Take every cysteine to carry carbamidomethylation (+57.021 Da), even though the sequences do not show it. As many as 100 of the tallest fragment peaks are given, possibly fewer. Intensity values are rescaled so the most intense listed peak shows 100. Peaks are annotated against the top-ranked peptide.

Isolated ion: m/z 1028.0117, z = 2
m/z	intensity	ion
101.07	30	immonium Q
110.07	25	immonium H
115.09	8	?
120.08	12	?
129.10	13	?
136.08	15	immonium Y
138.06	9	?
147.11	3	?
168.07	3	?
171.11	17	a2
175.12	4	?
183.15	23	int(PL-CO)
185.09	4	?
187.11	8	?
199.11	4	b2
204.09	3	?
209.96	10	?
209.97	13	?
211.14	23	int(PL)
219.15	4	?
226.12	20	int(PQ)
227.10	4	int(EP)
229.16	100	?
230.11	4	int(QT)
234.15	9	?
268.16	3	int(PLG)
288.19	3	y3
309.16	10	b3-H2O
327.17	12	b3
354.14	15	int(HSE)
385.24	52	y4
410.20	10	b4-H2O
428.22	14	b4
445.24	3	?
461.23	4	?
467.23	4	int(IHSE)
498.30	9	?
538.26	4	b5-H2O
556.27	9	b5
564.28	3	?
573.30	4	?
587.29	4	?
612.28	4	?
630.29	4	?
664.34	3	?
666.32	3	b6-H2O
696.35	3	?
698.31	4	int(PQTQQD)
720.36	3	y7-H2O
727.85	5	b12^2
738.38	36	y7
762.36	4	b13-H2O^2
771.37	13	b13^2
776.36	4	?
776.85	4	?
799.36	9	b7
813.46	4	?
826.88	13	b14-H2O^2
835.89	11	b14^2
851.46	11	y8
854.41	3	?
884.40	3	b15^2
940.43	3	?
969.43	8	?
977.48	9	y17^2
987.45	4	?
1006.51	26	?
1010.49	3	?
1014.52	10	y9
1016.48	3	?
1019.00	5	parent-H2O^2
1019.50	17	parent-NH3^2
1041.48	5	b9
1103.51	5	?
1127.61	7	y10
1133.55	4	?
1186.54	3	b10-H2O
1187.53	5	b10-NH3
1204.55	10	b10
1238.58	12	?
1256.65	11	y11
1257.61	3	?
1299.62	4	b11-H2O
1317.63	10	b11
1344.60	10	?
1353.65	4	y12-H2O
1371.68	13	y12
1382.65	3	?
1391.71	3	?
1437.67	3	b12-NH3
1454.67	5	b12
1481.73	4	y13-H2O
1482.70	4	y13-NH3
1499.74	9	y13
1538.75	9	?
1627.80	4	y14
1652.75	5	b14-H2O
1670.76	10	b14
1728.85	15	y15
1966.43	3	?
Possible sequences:
#1 TPQTQQDELYIHSEPLGV	99%
Modifications: none | Molecular formula: C90H139N23O32 | Calculated mass: 2053.9956 Da | Backbone bonds with an ion: 15 of 17 | Protein's organism: Homo sapiens

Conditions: Organism(s): Homo sapiens. Sample details: material: stimulated saliva; extract: LysC and trypsin digest; method: nano-LC C18 reversed phase, Q Exactive HF, top12 DDA HCD. The fragments were produced by HCD.